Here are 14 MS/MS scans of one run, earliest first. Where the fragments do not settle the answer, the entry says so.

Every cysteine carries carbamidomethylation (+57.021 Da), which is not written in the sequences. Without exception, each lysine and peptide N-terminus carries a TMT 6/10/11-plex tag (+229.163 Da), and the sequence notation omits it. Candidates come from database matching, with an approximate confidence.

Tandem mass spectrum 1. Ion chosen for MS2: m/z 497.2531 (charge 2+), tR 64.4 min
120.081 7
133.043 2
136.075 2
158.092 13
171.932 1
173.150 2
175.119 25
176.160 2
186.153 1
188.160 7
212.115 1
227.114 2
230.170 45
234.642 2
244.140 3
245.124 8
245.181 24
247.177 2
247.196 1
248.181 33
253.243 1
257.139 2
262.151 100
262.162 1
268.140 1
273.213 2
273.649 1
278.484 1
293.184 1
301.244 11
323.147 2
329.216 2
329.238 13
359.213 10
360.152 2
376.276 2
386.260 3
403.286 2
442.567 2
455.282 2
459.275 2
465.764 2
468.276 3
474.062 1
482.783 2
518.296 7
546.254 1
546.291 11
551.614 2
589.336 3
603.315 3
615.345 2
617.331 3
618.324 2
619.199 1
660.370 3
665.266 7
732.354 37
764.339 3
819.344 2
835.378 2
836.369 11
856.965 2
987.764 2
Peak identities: [(133.043, "imm(C(cam))"), (158.092, "y1-NH3"), (175.119, "y1"), (230.170, "whole tag"), (244.140, "y2-H2O"), (245.124, "y2-NH3"), (262.151, "y2"), (301.244, "a1"), (329.238, "b1"), (360.152, "y3-NH3"), (386.260, "b2"), (518.296, "a3"), (546.291, "b3"), (589.336, "a4"), (617.331, "b4"), (665.266, "y6"), (732.354, "b5")]
Candidate: VGCADSR - likely
Observed mass: 992.492 Da

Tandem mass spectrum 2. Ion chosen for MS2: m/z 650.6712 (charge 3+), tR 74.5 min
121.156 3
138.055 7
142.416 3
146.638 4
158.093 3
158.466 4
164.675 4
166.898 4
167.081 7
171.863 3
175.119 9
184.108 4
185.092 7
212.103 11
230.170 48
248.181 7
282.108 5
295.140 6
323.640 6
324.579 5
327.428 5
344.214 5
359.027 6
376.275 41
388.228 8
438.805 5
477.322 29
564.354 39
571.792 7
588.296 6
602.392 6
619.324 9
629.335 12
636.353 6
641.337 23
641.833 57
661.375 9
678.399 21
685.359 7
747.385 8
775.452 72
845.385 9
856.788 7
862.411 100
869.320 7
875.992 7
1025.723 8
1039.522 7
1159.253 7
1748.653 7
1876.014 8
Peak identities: none made
Candidate: no reliable match
Observed mass: 1948.992 Da

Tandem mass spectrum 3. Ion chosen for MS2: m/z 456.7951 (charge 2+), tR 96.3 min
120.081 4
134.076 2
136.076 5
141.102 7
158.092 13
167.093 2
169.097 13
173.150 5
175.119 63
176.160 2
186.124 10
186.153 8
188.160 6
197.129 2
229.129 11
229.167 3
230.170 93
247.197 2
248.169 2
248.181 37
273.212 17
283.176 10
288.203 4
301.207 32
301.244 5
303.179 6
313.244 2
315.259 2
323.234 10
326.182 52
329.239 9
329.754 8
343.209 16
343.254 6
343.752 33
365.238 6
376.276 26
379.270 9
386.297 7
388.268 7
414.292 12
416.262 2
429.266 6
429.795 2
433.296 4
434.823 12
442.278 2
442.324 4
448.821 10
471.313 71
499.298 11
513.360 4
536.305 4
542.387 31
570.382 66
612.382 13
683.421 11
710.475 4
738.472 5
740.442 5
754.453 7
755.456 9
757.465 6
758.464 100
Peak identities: [(158.092, "y1-NH3"), (175.119, "y1"), (230.170, "whole tag"), (273.212, "a1"), (288.203, "y2"), (301.207, "b1"), (386.297, "a2"), (414.292, "b2"), (442.278, "y4"), (471.313, "b3"), (499.298, "y5"), (612.382, "y6"), (710.475, "a6"), (738.472, "b6")]
Candidate: ALGPGLR - possible
Observed mass: 911.576 Da

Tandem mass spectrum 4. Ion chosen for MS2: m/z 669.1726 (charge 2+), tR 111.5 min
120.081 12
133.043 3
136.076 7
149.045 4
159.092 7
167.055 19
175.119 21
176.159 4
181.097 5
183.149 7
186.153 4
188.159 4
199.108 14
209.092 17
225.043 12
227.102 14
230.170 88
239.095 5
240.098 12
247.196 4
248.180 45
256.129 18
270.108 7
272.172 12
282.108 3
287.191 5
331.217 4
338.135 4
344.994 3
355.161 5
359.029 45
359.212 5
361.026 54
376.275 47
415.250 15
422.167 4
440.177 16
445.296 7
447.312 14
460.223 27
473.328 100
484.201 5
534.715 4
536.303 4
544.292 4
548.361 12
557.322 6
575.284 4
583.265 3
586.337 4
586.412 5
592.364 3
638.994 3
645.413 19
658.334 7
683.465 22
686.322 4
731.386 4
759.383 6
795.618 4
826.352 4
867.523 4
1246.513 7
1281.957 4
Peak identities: none made
Candidate: unknown
Observed mass: 1336.331 Da

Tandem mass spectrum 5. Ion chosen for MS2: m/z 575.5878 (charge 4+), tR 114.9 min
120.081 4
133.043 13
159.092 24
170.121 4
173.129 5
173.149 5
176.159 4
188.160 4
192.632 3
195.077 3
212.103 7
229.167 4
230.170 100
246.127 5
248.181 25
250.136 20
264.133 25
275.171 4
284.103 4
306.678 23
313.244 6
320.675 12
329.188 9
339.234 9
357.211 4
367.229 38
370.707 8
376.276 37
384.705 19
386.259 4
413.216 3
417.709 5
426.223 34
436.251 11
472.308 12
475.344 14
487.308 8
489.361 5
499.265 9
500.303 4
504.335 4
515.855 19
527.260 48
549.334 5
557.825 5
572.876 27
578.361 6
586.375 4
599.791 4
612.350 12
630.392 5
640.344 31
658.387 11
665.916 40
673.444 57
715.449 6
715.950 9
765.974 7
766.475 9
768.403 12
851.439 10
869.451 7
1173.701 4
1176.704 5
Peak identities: none made
Candidate: unassigned
Observed mass: 2298.322 Da

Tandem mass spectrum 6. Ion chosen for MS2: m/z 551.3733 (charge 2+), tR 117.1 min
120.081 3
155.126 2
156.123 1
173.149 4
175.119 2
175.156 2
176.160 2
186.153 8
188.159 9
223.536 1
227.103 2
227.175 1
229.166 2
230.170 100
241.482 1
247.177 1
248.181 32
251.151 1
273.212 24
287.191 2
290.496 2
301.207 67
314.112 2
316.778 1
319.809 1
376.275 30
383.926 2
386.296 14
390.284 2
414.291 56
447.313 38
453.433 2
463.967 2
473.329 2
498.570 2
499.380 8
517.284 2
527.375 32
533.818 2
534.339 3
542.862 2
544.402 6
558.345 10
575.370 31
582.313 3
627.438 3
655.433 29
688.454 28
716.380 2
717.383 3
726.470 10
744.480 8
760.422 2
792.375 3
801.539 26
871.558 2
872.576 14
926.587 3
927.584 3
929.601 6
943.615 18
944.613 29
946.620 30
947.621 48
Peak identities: none made
Candidate: no reliable match
Observed mass: 1100.732 Da

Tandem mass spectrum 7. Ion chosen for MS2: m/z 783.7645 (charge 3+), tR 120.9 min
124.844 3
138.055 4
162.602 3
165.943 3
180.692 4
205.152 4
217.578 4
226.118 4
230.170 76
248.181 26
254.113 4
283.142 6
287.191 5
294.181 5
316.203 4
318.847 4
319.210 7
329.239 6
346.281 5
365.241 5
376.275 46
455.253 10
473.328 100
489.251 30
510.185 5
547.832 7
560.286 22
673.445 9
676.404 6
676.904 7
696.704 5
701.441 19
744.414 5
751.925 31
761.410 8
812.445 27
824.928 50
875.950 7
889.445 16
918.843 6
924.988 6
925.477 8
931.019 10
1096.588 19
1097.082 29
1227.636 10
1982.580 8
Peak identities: [(226.118, "internal PQ"), (230.170, "whole tag"), (283.142, "internal PQG"), (287.191, "b1"), (294.181, "internal PPV"), (376.275, "y1"), (455.253, "b7-NH3^2"), (473.328, "y2"), (489.251, "b3"), (560.286, "b4"), (701.441, "y4"), (812.445, "b6-NH3"), (824.928, "b14^2"), (889.445, "b15^2"), (931.019, "y15^2"), (1227.636, "y9")]
Candidate: GSDALRPPVPQGEDEVPK - probable
Monoisotopic mass: 2348.2742 Da
Error: -1.1 ppm
Species: Homo sapiens
Observed mass: 2348.272 Da

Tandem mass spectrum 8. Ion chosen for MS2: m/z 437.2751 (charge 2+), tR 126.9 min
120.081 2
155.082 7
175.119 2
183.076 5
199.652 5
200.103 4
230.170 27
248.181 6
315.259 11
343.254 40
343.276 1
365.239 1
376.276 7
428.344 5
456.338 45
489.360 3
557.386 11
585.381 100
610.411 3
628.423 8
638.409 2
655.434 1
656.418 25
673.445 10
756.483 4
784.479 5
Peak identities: none made
Candidate: unassigned
Observed mass: 872.536 Da

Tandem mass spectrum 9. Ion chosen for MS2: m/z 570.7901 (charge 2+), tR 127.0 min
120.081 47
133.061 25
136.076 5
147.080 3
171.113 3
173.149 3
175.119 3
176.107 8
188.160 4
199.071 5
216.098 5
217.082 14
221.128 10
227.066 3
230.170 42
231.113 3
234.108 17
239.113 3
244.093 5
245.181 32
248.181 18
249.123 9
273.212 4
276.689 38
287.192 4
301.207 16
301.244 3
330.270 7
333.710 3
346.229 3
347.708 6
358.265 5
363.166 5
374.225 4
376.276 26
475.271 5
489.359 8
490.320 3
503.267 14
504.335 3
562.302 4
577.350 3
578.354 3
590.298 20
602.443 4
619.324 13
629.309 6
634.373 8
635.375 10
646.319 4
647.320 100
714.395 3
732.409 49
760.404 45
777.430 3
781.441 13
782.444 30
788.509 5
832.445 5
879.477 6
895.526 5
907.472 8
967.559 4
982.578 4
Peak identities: none made
Candidate: unassigned
Observed mass: 1139.566 Da

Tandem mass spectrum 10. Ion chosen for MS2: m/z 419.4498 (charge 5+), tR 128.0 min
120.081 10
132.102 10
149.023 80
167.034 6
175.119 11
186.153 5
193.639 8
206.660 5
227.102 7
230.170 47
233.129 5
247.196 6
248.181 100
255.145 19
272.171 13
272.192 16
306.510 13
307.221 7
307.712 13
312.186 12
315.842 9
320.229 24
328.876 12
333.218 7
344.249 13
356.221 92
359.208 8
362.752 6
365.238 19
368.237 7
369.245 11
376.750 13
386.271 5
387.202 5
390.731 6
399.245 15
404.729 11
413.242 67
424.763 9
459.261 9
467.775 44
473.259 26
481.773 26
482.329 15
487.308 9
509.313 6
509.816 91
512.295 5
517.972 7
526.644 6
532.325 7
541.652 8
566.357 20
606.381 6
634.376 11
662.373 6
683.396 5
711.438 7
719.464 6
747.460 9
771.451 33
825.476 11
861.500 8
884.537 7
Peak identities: none made
Candidate: unidentified
Observed mass: 2092.213 Da

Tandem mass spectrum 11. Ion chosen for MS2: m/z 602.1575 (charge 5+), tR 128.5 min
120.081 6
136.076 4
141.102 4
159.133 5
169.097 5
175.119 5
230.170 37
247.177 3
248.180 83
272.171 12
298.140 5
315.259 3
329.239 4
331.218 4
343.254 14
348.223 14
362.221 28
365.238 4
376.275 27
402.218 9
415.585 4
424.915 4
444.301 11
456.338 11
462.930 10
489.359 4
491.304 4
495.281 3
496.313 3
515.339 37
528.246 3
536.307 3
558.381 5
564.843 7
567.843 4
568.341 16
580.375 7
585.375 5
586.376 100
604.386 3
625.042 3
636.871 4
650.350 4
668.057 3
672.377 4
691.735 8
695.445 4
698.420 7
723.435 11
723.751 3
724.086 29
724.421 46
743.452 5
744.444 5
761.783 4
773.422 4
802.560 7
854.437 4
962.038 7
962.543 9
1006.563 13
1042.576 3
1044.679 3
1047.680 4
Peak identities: none made
Candidate: not identified
Observed mass: 3005.751 Da

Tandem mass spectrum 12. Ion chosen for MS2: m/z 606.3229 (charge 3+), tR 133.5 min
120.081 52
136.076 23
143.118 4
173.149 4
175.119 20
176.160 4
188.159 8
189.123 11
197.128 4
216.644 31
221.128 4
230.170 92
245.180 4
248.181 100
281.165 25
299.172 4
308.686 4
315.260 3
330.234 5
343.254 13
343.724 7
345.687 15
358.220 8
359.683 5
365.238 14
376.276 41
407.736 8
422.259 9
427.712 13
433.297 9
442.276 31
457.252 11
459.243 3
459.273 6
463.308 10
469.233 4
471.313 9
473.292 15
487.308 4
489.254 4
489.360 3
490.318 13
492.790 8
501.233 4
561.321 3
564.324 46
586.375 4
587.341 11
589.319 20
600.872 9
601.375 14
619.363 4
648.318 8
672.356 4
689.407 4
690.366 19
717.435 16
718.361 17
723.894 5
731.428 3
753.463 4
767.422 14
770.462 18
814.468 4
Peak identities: none made
Candidate: no confident match
Observed mass: 1815.947 Da

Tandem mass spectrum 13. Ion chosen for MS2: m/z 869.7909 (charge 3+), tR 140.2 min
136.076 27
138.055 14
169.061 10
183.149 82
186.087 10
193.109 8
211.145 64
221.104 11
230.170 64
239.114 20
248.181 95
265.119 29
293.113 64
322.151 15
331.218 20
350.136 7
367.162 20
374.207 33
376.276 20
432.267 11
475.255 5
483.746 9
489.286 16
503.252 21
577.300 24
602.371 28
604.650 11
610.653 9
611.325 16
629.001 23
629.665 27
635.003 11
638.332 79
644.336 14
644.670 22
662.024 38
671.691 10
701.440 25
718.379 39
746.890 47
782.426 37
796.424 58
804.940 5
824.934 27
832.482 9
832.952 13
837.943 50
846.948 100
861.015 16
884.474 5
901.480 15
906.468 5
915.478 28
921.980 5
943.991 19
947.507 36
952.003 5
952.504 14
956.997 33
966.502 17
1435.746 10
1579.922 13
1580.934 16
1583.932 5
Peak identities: none made
Candidate: no reliable match
Observed mass: 2606.351 Da

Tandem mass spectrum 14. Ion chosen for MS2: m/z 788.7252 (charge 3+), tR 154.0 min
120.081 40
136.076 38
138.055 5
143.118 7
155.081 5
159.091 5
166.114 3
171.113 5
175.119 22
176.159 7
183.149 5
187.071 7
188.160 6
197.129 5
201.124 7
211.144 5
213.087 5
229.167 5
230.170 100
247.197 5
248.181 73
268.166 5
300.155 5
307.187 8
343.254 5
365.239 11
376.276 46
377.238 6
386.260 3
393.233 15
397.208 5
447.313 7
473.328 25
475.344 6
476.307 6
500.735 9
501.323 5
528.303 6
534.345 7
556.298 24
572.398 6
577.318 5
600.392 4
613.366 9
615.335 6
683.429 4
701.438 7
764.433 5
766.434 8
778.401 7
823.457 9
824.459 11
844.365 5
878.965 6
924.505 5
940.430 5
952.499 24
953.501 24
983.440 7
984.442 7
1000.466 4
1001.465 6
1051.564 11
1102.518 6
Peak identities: none made
Candidate: no peptide assigned
Observed mass: 2363.154 Da

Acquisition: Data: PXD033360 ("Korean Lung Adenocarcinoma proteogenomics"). Sample organism: Homo sapiens. Digestion enzyme: trypsin. Mass spectrometer: Q Exactive. Fragmentation method: HCD.